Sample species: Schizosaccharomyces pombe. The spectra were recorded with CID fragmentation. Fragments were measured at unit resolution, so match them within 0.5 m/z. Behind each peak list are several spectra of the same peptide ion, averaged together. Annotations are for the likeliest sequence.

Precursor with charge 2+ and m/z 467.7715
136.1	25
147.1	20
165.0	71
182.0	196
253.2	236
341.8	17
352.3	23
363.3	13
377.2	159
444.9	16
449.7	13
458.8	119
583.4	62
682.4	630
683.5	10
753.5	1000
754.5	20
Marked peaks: y1 +Y at 182.0, y2 +A at 253.2, y3 +V at 352.3, b5 at 583.4, b6 +V at 682.4, b7 +A at 753.5, b7++ at 377.2, y1-NH3 at 165.0, parent-H2O++ at 458.8, Imm-Y at 136.1, b6 isotope at 683.5, b7 isotope at 754.5
Proposed sequence: RVVDLVAY
ID confidence: 90%
PTMs: none
Formula: C43H71N11O12
Calculated mass: 933.5284 Da
Intensity explained: 97%
Backbone bonds with an ion: 3 of 7